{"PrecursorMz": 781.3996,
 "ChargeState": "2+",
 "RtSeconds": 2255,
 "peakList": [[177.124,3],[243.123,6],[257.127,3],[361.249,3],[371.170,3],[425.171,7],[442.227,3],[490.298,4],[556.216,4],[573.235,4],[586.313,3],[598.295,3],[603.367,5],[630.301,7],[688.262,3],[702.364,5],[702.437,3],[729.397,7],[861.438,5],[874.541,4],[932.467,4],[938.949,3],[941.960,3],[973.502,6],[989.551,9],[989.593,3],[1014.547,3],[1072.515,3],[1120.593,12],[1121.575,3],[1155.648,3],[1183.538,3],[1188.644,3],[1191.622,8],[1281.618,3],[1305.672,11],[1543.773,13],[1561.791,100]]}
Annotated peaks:
mz,ion
361.249,y3
603.367,y5
702.437,y6
874.541,y8
989.551,y9
1120.593,y10
1191.622,y11
1305.672,y12
257.127,b3
371.170,b4
573.235,b6
688.262,b7
1072.515,b11
425.171,b5-17
556.216,b6-17
1183.538,b12-18
1561.791,precursor
Shortlist:
* AGQNAMDATVLEITK - confident, 99%
Modifications: none
Chemical formula: C65H112N18O24S
Theoretical neutral mass: 1560.7818 Da
Mass error: +1.8 ppm
Protein: RNA chaperone ProQ (proQ, Q8XCM4)
Species: Escherichia coli
Residues the ladder does not order: A1-Q3, A8-T9, I13-K15

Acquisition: Proteins were proteolysed with trypsin. MS/MS acquired on TripleTOF 5600.